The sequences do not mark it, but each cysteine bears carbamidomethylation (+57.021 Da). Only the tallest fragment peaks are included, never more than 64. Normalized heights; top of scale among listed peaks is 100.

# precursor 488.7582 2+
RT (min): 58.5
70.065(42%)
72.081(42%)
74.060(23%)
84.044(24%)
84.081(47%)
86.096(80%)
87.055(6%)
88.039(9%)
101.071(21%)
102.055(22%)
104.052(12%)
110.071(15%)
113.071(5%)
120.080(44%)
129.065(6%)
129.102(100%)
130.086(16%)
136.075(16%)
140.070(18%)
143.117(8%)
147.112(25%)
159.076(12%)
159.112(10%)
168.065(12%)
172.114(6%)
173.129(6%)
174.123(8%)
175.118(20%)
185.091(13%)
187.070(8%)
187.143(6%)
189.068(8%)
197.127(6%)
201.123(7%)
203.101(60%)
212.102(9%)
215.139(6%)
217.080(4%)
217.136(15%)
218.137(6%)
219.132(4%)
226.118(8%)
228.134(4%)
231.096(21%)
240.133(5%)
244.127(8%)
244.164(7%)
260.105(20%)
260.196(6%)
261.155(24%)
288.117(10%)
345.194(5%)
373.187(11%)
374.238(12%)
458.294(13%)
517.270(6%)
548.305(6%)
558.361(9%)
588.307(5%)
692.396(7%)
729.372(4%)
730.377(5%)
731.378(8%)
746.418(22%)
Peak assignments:
mz,ion
147.11,y1 +K
261.16,y2 +N
374.24,y3 +L
244.16,y4++ +L
558.36,y5 +A
746.42,y7 +GM
231.10,b2 +TE
288.12,b3 +G
129.10,y1-H2O
130.09,y1-NH3
244.13,y2-NH3
74.06,a1
203.10,a2
260.11,int GMA
373.19,int GMAL
84.04,imm(E-H2O)
84.08,imm(K-NH3)
86.10,imm(L/I)
87.06,imm(N)
102.06,imm(E)
104.05,imm(M)
Best match: TEGMALLNK, probability 99%
Molecular formula: C41H73N11O14S | Share of listed intensity explained: 54% | Cleavages seen: 7 of 8 | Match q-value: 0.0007 | Source protein: Eukaryotic translation initiation factor 2 subunit 1 (MEDL_47404, A0A8S3TTB9) | Position in protein: 224-232

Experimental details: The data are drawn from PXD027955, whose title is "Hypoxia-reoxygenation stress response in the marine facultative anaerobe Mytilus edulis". Derived from Mytilus edulis. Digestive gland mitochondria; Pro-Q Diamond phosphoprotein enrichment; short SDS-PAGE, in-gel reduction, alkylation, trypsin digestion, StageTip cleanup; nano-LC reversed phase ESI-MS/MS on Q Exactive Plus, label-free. Sample details: material: digestive gland mitochondria; extract: phosphoprotein enrichment; treatment: normoxic control. The digest was prepared with trypsin.